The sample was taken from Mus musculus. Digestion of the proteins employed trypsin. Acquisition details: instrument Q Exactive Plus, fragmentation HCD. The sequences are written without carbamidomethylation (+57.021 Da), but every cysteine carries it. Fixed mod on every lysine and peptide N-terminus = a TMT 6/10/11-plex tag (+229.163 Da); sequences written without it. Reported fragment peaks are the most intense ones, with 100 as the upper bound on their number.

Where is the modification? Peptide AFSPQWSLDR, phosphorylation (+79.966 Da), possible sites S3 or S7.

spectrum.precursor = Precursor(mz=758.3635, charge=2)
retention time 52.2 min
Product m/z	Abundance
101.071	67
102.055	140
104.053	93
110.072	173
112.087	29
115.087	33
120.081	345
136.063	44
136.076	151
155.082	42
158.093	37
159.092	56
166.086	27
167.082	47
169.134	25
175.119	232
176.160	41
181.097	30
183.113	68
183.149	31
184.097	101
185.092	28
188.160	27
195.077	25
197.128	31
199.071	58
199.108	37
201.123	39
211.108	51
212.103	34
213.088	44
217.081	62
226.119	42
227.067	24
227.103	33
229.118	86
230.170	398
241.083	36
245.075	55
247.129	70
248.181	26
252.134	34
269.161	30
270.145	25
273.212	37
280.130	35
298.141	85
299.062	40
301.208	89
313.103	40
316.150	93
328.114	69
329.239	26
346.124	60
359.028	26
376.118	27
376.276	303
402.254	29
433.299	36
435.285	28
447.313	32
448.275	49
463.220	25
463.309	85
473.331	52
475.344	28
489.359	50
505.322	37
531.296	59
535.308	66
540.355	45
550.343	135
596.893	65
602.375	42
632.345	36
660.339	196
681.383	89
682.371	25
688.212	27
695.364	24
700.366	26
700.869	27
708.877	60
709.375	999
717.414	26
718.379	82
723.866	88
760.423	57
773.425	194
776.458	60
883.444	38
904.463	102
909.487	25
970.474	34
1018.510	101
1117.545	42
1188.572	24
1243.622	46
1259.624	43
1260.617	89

ion(s): b3 at 535.308 and b5 at 760.423 | fits: S7 | does not fit: S3. Assigned site S7: AFSPQWS[+79.9663]LDR.

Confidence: 0.98
Labelled peaks: 175.119 = y1; 301.208 = b1; 448.275 = b2; 535.308 = b3; 760.423 = b5; 158.093 = y1-NH3; 883.444 = y7-H3PO4; 970.474 = y8-H3PO4; 1117.545 = y9-H3PO4; 1243.622 = b9-H3PO4; 273.212 = a1; 709.375 = parent-H3PO4^2; 101.071 = Imm-Q; 112.087 = Imm-R-NH3; 120.081 = Imm-F; 159.092 = Imm-W; 230.170 = cleaved tag